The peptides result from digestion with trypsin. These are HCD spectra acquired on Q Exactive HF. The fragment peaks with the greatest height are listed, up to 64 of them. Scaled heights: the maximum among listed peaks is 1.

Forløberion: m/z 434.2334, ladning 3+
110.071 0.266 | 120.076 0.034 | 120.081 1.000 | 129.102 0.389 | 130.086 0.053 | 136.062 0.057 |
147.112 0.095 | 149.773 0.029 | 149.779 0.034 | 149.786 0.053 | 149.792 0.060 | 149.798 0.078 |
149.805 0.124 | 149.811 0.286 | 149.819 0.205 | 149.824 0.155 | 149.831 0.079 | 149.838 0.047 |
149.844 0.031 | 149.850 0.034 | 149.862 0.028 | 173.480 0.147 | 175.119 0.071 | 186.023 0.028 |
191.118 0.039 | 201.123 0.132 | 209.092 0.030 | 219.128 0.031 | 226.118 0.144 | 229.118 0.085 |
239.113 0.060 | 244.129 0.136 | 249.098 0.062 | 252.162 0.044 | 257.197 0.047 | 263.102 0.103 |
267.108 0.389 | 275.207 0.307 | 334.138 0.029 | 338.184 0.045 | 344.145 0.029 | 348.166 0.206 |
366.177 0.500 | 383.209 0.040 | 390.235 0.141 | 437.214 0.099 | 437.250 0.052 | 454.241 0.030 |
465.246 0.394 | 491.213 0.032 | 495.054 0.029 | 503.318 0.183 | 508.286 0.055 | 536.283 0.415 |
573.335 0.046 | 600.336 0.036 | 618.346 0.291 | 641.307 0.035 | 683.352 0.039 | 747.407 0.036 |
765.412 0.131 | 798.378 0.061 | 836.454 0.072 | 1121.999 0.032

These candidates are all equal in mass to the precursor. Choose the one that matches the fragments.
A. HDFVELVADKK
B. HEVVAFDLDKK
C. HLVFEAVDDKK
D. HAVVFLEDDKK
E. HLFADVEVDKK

Result: B, HEVVAFDLDKK.

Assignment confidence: 0.99
Explained peaks:
120.081  Imm-F
366.177  b(3)
536.283  b(5)
465.246  b(4)
129.102  y(1)-H2O
267.108  b(2)
275.207  y(2)
618.346  y(5)
110.071  Imm-H
348.166  b(3)-H2O
503.318  y(4)
390.235  y(3)
244.129  int DK
201.123  int EV-CO
765.412  y(6)
263.102  int FD
147.112  y(1)
229.118  int EV
836.454  y(7)
249.098  b(2)-H2O
798.378  b(7)
239.113  a(2)
508.286  a(5)
130.086  y(1)-NH3
437.250  a(4)
257.197  y(2)-H2O
338.184  a(3)
252.162  y(4)(2+)
383.209  y(6)(2+)
683.352  b(6)
600.336  y(5)-H2O
747.407  y(6)-H2O
491.213  int FDLD
334.138  int AFD
344.145  int DLD